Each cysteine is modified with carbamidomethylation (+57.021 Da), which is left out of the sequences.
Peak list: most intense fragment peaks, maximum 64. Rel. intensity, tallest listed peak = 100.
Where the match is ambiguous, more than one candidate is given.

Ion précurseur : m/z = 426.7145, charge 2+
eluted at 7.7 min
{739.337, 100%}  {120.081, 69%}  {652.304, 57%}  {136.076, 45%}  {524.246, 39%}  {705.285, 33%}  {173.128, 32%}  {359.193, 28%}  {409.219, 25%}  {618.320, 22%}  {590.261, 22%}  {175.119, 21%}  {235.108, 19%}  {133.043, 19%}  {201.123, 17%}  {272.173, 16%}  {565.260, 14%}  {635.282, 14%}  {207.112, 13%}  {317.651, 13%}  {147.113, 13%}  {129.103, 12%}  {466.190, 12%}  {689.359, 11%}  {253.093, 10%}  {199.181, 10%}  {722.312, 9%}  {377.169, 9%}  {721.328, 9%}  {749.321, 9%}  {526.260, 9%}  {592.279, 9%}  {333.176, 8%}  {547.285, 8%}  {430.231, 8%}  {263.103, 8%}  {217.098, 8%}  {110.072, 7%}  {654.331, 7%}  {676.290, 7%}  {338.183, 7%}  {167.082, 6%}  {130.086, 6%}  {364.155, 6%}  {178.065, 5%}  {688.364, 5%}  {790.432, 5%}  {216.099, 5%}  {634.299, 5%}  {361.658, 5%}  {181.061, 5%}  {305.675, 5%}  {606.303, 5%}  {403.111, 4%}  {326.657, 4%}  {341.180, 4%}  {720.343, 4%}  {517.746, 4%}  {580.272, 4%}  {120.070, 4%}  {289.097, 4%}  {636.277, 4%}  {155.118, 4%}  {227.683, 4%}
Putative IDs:
1) LSQDAYR 0.99
PTMs: none
Chemical formula: C36H57N11O13
Theoretical neutral mass: 851.4137 Da
Error: +0.8 ppm
Matched intensity: 48%
Backbone bonds with an ion: 6 of 6
Observed mass: 851.414 Da
Residues whose order the peaks leave open: none
Annotated peaks: {"imm Y": 136.076, "a2": 173.128, "y1": 175.119, "b2": 201.123, "internal-AY-CO": 207.112, "internal-SQ": 216.099, "internal-AY": 235.108, "y5-H2O²⁺": 317.651, "y5²⁺": 326.657, "y2": 338.183, "y6-NH3²⁺": 361.658, "y3": 409.219, "y4": 524.246, "y5-H2O": 634.299, "y5-NH3": 635.282, "y5": 652.304, "y6-H2O": 721.328, "y6-NH3": 722.312, "y6": 739.337}

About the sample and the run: Sample: Homo sapiens. The proteins were cleaved with trypsin. The mass spectrometer used was Orbitrap Exploris 480, with HCD as the fragmentation method.